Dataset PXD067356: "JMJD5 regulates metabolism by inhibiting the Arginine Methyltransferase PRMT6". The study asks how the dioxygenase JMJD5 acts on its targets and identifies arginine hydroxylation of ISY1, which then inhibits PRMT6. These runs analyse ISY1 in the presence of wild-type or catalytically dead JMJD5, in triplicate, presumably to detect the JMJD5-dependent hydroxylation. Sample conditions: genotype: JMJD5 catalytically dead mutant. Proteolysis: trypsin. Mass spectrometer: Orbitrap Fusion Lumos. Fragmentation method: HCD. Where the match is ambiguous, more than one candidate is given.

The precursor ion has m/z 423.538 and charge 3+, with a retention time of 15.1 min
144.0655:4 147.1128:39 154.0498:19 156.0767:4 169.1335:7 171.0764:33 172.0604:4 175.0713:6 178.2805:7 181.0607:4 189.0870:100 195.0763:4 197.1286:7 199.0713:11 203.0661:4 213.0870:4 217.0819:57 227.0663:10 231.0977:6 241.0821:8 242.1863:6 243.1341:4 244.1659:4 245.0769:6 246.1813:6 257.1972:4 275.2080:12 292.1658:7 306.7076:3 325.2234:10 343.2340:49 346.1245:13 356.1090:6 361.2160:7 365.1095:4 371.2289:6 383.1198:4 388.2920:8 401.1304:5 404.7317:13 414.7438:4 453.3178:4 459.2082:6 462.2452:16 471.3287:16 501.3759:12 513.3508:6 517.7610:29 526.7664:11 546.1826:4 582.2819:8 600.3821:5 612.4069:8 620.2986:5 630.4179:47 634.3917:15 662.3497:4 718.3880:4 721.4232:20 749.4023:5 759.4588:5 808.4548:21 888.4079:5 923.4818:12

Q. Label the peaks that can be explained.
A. y1 +K 147.1128; y2 +V 246.1813; y3 +P 343.2340; y4 +K 471.3287; y5 +Y 634.3917; y6 +S 721.4232; y6²⁺ 361.2160; y7 +S 808.4548; y7²⁺ 404.7317; y8 +D 923.4818; y8²⁺ 462.2452; y9²⁺ +E 526.7664; b2 +SE 217.0819; b3 +E 346.1245; y3-H2O 325.2234; y4-H2O 453.3178; y9-H2O²⁺ 517.7610; y10-H2O²⁺ 582.2819; b2-H2O 199.0713; a2 189.0870; int. PV-CO 169.1335; int. SS 175.0713; int. PV 197.1286; int. DS 203.0661; int. ED-H2O 227.0663; int. ED 245.0769; int. YK 292.1658

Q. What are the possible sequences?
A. SEEDSSYKPVK
Match confidence: 99%

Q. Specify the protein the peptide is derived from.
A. Nipped-B-like protein (NIPBL, Q6KC79, Homo sapiens), residues 1958 to 1968; number of other genes with the same peptide: 1.

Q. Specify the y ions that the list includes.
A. y1, y2, y3, y4, y5, y6, y7, y8 and y9.

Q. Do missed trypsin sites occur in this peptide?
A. No missed sites.

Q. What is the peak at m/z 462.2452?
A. The peak at m/z 462.2452 is the ion y8²⁺, which here means the last 8 residues (DSSYKPVK), charge 2+.